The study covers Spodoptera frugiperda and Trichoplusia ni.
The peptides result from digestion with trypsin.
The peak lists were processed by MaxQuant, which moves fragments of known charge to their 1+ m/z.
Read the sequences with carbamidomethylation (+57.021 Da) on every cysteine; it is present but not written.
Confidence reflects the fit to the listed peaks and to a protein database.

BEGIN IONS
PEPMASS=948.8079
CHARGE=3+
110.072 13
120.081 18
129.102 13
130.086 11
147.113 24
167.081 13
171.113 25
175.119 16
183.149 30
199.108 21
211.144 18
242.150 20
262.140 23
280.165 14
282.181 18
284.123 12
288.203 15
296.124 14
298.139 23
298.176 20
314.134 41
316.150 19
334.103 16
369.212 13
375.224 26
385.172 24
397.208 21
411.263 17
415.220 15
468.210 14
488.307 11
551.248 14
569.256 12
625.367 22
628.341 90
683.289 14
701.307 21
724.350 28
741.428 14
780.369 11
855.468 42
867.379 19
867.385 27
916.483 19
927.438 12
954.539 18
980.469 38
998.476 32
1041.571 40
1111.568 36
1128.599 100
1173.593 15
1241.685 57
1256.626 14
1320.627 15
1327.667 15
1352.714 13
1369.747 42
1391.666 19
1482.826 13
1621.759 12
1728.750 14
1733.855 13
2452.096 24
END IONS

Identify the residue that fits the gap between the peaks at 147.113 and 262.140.
Here the gap is 115.027, a match for aspartate (D) with its residue mass of 115.027.

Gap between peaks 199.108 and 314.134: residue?
Observed difference: 115.026. Matching residue: aspartate (D). Residue mass: 115.027.

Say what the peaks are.
* 147.11 = y1
* 262.14 = y2
* 375.22 = y3
* 488.31 = y4
* 625.37 = y5
* 916.48 = y7
* 1173.59 = y9
* 1320.63 = y10
* 1391.67 = y11
* 1733.86 = y15
* 199.11 = b2
* 314.13 = b3
* 385.17 = b4
* 701.31 = b7
* 998.48 = b10
* 1111.57 = b11
* 129.10 = y1-H2O
* 130.09 = y1-NH3
* 1256.63 = y10-CH4SO
* 1327.67 = y11-CH4SO
* 296.12 = b3-H2O
* 468.21 = b5-H2O
* 569.26 = b6-H2O
* 867.39 = b9-H2O
* 980.47 = b10-H2O
* 171.11 = a2
* 280.17 = int. PSL-H2O
* 298.18 = int. PSL
* 411.26 = int. PSLI
* 110.07 = H immonium

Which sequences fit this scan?
PTDATTNPSLILSAAAM[Oxidation]EQYQHILDK 99%

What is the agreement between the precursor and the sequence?
The calculated value is m/z 948.8077, and the resulting error is +0.3 ppm.